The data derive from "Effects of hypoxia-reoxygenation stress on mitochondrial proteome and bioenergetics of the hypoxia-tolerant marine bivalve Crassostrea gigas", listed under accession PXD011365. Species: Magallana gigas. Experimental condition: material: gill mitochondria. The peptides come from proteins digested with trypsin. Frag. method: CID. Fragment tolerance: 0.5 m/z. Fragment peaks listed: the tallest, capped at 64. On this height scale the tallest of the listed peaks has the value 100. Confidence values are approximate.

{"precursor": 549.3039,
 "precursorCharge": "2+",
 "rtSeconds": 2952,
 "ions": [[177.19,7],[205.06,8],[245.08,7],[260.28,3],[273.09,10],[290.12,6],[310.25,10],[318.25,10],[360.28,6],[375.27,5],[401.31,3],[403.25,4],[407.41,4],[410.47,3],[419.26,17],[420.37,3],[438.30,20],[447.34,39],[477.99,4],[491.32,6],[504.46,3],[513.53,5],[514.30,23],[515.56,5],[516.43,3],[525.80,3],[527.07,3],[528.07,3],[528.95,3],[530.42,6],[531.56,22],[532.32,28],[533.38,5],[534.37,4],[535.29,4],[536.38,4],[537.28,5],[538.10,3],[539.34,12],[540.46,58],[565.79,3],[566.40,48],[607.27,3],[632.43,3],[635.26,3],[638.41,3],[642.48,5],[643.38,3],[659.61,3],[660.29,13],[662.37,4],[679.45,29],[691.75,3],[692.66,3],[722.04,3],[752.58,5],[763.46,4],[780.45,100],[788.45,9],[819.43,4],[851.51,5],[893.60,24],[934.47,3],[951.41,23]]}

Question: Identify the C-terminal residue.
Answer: K, that is, lysine.

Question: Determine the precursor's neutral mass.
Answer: By the relation M = (m/z − 1.00728) × 2, M is 1096.593 Da.

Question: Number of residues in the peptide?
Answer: It has 9 residues.

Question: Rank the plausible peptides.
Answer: GFITLQQYK (secure)

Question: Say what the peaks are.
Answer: a2 = 177.19, b2 = 205.06, a3 = 290.12, y2 = 310.25, b3 = 318.25, b4-H2O = 401.31, b4 = 419.26, b4+i = 420.37, y3 = 438.30, y7^2 = 447.34, b5-H2O = 514.30, b5 = 532.32, b5+i = 533.38, precursor-H2O^2 = 540.46, y4 = 566.40, a6 = 632.43, b6-H2O = 642.48, b6 = 660.29, y5-NH3 = 662.37, y5 = 679.45, y6-NH3 = 763.46, y6 = 780.45, b7 = 788.45, y7 = 893.60, b8-NH3 = 934.47, b8 = 951.41

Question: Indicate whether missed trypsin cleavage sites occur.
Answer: No missed sites.